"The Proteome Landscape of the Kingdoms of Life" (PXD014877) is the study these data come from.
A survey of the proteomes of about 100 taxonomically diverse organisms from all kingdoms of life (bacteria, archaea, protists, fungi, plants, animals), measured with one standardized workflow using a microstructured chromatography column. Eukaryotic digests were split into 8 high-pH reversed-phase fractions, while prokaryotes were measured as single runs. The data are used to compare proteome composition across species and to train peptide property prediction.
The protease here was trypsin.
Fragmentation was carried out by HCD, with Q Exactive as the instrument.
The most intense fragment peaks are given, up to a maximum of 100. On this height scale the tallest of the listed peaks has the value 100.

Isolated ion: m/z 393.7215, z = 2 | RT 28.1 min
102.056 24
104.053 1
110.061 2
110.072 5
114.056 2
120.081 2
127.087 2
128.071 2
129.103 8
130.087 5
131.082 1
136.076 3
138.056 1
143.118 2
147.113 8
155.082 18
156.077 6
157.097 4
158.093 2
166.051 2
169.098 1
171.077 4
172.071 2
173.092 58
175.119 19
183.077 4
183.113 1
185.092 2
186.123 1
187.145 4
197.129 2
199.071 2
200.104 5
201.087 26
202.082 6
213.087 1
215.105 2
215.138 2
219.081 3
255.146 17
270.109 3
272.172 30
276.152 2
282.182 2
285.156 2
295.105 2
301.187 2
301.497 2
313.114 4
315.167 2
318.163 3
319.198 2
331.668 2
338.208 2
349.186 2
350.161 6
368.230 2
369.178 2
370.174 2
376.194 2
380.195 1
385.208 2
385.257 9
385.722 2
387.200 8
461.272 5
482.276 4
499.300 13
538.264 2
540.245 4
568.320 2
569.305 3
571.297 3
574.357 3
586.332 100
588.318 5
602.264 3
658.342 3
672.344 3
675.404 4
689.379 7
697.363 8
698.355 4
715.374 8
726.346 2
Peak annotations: 147.11 [y1 +K], 319.20 [y3 +TA], 689.38 [y7], 155.08 [b2 +PG], 270.11 [b3 +D], 369.18 [b4 +V], 129.10 [y1-H2O], 130.09 [y1-NH3], 301.19 [y3-H2O], 127.09 [a2], 385.21 [parent-NH3++]
Best candidate: PGDVVTAK (65%) / something unlisted (35%)